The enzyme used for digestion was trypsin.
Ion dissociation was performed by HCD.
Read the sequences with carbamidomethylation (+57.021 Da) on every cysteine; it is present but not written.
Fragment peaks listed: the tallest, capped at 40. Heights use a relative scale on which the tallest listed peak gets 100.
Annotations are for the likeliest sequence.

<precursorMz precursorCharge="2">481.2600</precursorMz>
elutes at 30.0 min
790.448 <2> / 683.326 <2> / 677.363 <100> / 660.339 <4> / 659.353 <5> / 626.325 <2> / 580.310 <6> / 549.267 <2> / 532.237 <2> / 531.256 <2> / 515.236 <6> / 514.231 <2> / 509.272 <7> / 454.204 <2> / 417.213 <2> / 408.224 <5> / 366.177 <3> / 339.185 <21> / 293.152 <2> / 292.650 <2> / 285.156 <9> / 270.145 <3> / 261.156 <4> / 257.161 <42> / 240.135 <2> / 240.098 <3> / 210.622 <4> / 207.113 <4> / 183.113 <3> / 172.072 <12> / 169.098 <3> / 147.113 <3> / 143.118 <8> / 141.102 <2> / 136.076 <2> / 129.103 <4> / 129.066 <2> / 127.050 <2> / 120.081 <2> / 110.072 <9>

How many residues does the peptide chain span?
Its length is 10 residues.

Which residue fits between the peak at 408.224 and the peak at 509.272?
A difference of 101.048 is observed; it matches threonine (T), residue mass 101.048.

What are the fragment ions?
147.113 -> y1 +K, 261.156 -> y2 +N, 408.224 -> y3 +F, 509.272 -> y4 +T, 580.310 -> y5 +A, 677.363 -> y6 +P, 339.185 -> y6²⁺, 790.448 -> y7 +L, 172.072 -> b3 +GGG, 285.156 -> b4 +L, 129.103 -> y1-H2O, 659.353 -> y6-H2O, 660.339 -> y6-NH3, 257.161 -> a4, 141.102 -> internal PA-CO, 169.098 -> internal PA, 270.145 -> internal PAT, 417.213 -> internal PATF, 531.256 -> internal PATFN, 120.081 -> immonium F

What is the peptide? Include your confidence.
GGGLPATFNK
Confidence: 99%

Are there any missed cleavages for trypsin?
Zero.

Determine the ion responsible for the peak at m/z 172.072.
m/z: 172.072 | Ion: b3 | Description: the first 3 residues (GGG), charge 1+

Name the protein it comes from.
Zinc finger protein 462 (ZNF462, Q96JM2), residues 997 to 1006.